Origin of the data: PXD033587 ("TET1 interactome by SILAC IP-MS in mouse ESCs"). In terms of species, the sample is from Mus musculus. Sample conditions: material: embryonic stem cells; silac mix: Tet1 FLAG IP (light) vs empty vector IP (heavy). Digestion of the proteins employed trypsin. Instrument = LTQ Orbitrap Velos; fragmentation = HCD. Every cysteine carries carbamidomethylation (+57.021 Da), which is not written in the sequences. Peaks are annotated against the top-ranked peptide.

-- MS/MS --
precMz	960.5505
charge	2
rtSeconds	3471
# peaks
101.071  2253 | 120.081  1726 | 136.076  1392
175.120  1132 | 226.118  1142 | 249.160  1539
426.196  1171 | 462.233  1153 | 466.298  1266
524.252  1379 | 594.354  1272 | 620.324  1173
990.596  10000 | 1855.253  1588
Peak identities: 466.298: y4, 594.354: y5, 990.596: y9, 462.233: b4, 249.160: a2, 101.071: imm Q, 136.076: imm Y
First choice: LYQGINQLPSVIQALEK(+6)
Estimated confidence: very likely
Molecular formula: C81[13C]6H144N22O26; Theoretical neutral mass: 1919.0823 Da; Explained intensity: 67%; Backbone bonds with an ion: 4 of 16; From protein: DNA mismatch repair protein Msh2 (Msh2, P43247); Location: 407-423; Organism: Mus musculus; Neutral mass: 1919.086 Da; Order not fixed by the main ion series: L1-G4, I5-L8, P9-I12, A14-K17